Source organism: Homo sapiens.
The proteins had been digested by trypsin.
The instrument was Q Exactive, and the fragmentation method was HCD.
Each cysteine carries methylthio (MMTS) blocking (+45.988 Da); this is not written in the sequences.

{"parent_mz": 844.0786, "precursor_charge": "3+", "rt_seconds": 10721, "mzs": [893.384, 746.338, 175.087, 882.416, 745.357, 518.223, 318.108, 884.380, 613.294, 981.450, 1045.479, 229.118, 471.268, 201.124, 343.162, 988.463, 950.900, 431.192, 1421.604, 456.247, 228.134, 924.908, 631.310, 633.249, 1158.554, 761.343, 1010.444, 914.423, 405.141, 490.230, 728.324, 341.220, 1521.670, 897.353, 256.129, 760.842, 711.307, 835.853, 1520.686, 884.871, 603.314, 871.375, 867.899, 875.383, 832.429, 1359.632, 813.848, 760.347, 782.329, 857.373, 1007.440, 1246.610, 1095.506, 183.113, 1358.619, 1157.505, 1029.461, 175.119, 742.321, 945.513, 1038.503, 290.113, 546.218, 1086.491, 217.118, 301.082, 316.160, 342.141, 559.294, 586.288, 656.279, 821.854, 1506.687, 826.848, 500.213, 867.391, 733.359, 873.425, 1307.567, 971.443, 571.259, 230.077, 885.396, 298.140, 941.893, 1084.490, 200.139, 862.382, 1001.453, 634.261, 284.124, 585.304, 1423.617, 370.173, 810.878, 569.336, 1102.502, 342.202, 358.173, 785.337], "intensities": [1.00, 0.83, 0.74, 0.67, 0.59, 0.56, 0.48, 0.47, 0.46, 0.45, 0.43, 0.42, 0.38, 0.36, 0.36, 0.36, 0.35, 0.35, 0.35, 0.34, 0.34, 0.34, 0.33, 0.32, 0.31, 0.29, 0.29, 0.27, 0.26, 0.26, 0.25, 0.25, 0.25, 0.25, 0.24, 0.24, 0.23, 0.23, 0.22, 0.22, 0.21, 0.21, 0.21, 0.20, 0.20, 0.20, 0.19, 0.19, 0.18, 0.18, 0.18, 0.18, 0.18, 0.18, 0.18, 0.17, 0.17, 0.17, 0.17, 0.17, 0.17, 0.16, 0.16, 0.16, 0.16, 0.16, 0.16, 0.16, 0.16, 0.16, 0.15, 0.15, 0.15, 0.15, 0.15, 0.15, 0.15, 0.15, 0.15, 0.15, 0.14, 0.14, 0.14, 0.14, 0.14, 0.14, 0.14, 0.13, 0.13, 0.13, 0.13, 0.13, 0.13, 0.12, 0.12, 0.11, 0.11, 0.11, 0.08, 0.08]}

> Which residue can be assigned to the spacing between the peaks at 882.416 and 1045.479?
They sit 163.063 apart, and that matches tyrosine (Y) (residue mass 163.063).

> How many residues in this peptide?
Length: 22 residues.

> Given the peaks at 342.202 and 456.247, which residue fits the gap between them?
Gap: 114.045 | Match: asparagine (N) | Residue mass: 114.043

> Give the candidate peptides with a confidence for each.
LDINLLDNVVNCLYHGEGAQQR, probability 0.99

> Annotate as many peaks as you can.
175.119 y1
201.124 a2
229.118 b2
341.220 int INL
342.202 b3
343.162 int DIN
456.247 b4
559.294 y5
711.307 y12^2
745.357 y7
760.842 y13^2
761.343 y13^2 iso1
867.391 y15^2
867.899 y15^2 iso1
882.416 y8
924.908 y16^2
981.450 y17^2
1045.479 y9
1086.491 y19-NH3^2
1158.554 y10
1307.567 y11
1421.604 y12

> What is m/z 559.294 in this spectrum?
That's y5 at m/z 559.294, in other words the last 5 residues (GAQQR), charge 1+.